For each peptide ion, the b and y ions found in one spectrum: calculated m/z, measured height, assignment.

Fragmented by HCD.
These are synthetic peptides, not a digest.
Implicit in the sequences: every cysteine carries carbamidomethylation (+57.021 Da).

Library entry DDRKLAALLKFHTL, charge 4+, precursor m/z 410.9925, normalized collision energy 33
132.102 ... 100 y1
442.253 ... 97 b8²⁺
385.711 ... 94 b7²⁺
515.257 ... 89 b4
314.674 ... 83 b5²⁺
233.150 ... 69 y2
645.372 ... 61 y5
370.208 ... 53 y3
350.193 ... 50 b6²⁺
470.273 ... 50 b12³⁺
770.416 ... 47 b7
517.277 ... 44 y4
628.341 ... 39 b5
498.795 ... 36 b9²⁺
507.311 ... 33 y9²⁺
699.378 ... 33 b6
883.500 ... 33 b8
387.162 ... 31 b3
503.956 ... 28 b13³⁺
231.061 ... 25 b2
471.792 ... 25 y8²⁺
758.456 ... 22 y6
436.274 ... 19 y7²⁺
323.190 ... 17 y5²⁺
379.732 ... 17 y6²⁺
258.132 ... 8 b4²⁺
509.312 ... 8 y13³⁺
259.142 ... 6 y4²⁺
376.238 ... 6 y10³⁺
562.843 ... 6 b10²⁺
563.853 ... 6 y10²⁺
704.907 ... 6 b12²⁺
871.540 ... 6 y7
636.377 ... 3 b11²⁺
996.584 ... 3 b9

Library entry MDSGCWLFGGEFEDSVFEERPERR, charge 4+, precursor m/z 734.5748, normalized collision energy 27
969.951 ... 100 y16²⁺
710.352 ... 61 y11²⁺
695.992 ... 58 y17³⁺
1043.485 ... 55 y17²⁺
848.408 ... 53 y13²⁺
774.874 ... 52 y12²⁺
652.839 ... 48 y10²⁺
175.119 ... 31 y1
941.440 ... 27 y15²⁺
247.075 ... 23 b2
559.789 ... 22 y8²⁺
737.238 ... 21 b6
646.970 ... 20 y16³⁺
897.075 ... 19 y22³⁺
935.417 ... 18 y23³⁺
850.322 ... 17 b7
912.929 ... 13 y14²⁺
627.962 ... 11 y15³⁺
1100.027 ... 11 y18²⁺
357.212 ... 10 y5²⁺
795.713 ... 10 y19³⁺
421.733 ... 9 y6²⁺
551.159 ... 9 b5
565.941 ... 9 y13³⁺
609.323 ... 9 y9²⁺
334.107 ... 8 b3
733.687 ... 8 y18³⁺
1193.067 ... 7 y19²⁺
997.391 ... 6 b8
516.918 ... 5 y12³⁺
842.459 ... 4 y6
849.057 ... 4 y20³⁺
1240.476 ... 4 b11
331.220 ... 3 y2
608.955 ... 3 y14³⁺

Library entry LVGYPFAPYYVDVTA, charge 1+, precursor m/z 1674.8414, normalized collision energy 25
927.446 ... 100 y8
1242.604 ... 60 y11
748.403 ... 43 b7
1270.651 ... 25 b11
998.483 ... 20 y9
1171.582 ... 18 b10
1484.746 ... 17 b13
1008.519 ... 15 b9
1385.678 ... 13 b12
1462.689 ... 9 y13
1405.667 ... 5 y12
1585.794 ... 5 b14
433.245 ... 4 b4
677.366 ... 4 b6
845.456 ... 4 b8
530.297 ... 2 b5
667.330 ... 2 y6
270.181 ... 1 b3

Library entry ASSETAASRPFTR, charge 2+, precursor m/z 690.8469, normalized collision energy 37
175.119 ... 100 y1
520.288 ... 99 y4
503.775 ... 85 y9²⁺
611.812 ... 35 y11²⁺
861.406 ... 35 b9
159.076 ... 33 b2
453.251 ... 29 y8²⁺
1206.575 ... 22 b12
655.328 ... 21 y12²⁺
568.296 ... 11 y10²⁺
246.108 ... 9 b3
382.214 ... 8 y6²⁺

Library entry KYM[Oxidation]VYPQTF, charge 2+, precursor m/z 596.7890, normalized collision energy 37
701.333 ... 100 b5
166.086 ... 85 y1
538.269 ... 57 b4
267.134 ... 52 y2
439.201 ... 17 b3
926.444 ... 13 b7
492.245 ... 11 y4
798.385 ... 8 b6
292.166 ... 6 b2
351.170 ... 2 b5²⁺
395.193 ... 2 y3

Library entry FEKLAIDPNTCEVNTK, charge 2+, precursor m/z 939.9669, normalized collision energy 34
1062.488 ... 100 y9
518.297 ... 54 b4
589.334 ... 32 b5
590.314 ... 22 y5
1177.515 ... 22 y10
362.203 ... 21 y3
277.118 ... 20 b2
1361.637 ... 19 y12
461.272 ... 17 y4
147.113 ... 14 y1
248.160 ... 14 y2
1290.599 ... 14 y11
702.419 ... 13 b6
750.345 ... 13 y6
405.213 ... 12 b3
817.445 ... 11 b7
851.393 ... 9 y7
1474.721 ... 7 y13
801.911 ... 5 y14²⁺
965.436 ... 4 y8

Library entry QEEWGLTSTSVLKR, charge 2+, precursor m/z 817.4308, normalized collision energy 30
1061.631 ... 100 y10
891.526 ... 97 y8
387.151 ... 54 b3
790.478 ... 48 y7
1247.711 ... 40 y11
258.108 ... 37 b2
175.119 ... 29 y1
1004.610 ... 29 y9
1376.753 ... 21 y12
624.359 ... 19 y11²⁺
703.446 ... 19 y6
416.298 ... 14 y3
688.880 ... 14 y12²⁺
602.398 ... 12 y5
303.214 ... 11 y2
531.319 ... 10 y10²⁺
630.252 ... 9 b5
743.336 ... 8 b6
573.230 ... 7 b4
753.402 ... 7 y13²⁺
515.366 ... 5 y4
446.267 ... 3 y8²⁺

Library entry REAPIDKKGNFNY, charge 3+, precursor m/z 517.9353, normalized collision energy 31
357.188 ... 100 b3
685.862 ... 65 b12²⁺
628.841 ... 52 b11²⁺
182.081 ... 51 y1
682.352 ... 42 b6
567.325 ... 24 b5
454.241 ... 19 b4
555.307 ... 16 b10²⁺
227.624 ... 12 b4²⁺
296.124 ... 10 y2
810.447 ... 8 b7
435.727 ... 7 y7²⁺
469.775 ... 7 b8²⁺
286.151 ... 5 b2
498.285 ... 5 b9²⁺
742.352 ... 5 y6
985.474 ... 5 y8
870.447 ... 4 y7
341.680 ... 2 b6²⁺
598.309 ... 2 y10²⁺

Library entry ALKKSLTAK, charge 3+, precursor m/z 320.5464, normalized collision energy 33
147.113 ... 100 y1
647.409 ... 49 y6
319.198 ... 43 y3
519.314 ... 43 y5
218.150 ... 42 y2
185.128 ... 12 b2
432.282 ... 11 y4
388.255 ... 8 y7²⁺
528.350 ... 5 b5
775.504 ... 5 y7
313.223 ... 3 b3

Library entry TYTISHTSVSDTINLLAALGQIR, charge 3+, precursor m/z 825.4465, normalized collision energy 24
728.441 ... 100 y7
473.283 ... 94 y4
817.407 ... 76 b15²⁺
657.404 ... 62 y6
841.525 ... 55 y8
760.865 ... 46 b14²⁺
586.367 ... 41 y5
909.468 ... 23 b17²⁺
1068.652 ... 20 y10
873.949 ... 19 b16²⁺
647.302 ... 18 b12²⁺
416.262 ... 15 y3
944.986 ... 15 b18²⁺
288.203 ... 11 y2
954.609 ... 10 y9
175.119 ... 9 y1
990.489 ... 9 b9
703.844 ... 8 b13²⁺
1293.596 ... 8 b12
1406.680 ... 8 b13
1520.723 ... 5 b14
265.118 ... 4 b2
1192.548 ... 4 b11
804.389 ... 3 b7
1001.528 ... 3 b19²⁺
1077.521 ... 3 b10
421.266 ... 2 y8²⁺
596.778 ... 2 b11²⁺
1150.610 ... 2 b22²⁺
1633.807 ... 2 b15